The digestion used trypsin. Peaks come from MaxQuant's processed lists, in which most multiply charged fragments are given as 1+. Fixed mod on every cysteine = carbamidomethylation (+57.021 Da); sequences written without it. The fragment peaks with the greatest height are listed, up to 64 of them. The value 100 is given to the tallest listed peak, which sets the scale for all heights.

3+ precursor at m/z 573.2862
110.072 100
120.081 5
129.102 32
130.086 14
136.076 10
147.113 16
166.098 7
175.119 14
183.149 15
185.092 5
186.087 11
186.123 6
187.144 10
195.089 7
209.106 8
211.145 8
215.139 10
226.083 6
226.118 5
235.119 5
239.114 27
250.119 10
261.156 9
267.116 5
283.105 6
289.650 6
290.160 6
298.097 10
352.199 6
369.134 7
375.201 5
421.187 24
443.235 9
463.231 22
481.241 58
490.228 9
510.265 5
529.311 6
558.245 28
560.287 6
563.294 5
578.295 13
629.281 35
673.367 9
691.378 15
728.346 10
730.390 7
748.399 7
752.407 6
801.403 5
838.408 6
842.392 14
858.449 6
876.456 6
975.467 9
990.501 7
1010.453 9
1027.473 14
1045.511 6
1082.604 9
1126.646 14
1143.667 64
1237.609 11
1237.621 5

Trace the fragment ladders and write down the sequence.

The neutral mass of the precursor (m/z 573.2862, 3+) is 1716.837 Da.

y ladder, starting at 19.018 for water plus a proton, read from the C-terminus:
y1 147.113: +128.095 = K
y2 261.156: +114.043 = N
y3 421.187: +160.031 = C(+57.02)
y4 558.245: +137.058 = H
y5 629.281: +71.036 = A
y6 728.346: +99.065 = V
y7 842.392: +114.046 = N
y9 1027.473: +185.081 = a gap that fits A + N, or G + Q (order open)
y11 1237.609: +210.136 = a gap that fits L/I + P (order open)
Mass difference, last y ion to MH+: 480.24 = a gap (residues unknown)

b series, read from the N-terminus, starting from a proton (1.007):
b2 239.114: +238.107 = a gap that fits H + T (order open)
b3 352.199: +113.085 = L/I
b4 481.241: +129.042 = E
b5 578.295: +97.054 = P
b6 691.378: +113.083 = L/I
b7 748.399: +57.021 = G
b8 876.456: +128.057 = Q
b9 990.501: +114.045 = N

From these steps alone: <238.107>LEPLGQNVAHCNK. I and L are not distinguished.

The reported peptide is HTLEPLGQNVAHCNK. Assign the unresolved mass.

238.107 Da is HT, whose residues add up to 238.107.
Peptide mass: 1716.837 Da (calculated).

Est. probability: 99%
Fragment matches:
110.07: immonium H
129.10: y1-18
130.09: y1-17
147.11: y1
183.15: internal PL-28
186.09: internal GQ
187.14: internal TL-28
211.15: internal PL
215.14: internal TL
239.11: b2
261.16: y2
289.65: b5^2+
298.10: internal HC
352.20: b3
369.13: internal AHC
421.19: y3
463.23: b4-18
481.24: b4
510.27: internal PLGQN
558.25: y4
560.29: b5-18
578.30: b5
629.28: y5
673.37: b6-18
691.38: b6
728.35: y6
730.39: b7-18
748.40: b7
842.39: y7
858.45: b8-18
876.46: b8
990.50: b9
1010.45: y9-17
1027.47: y9
1237.61: y11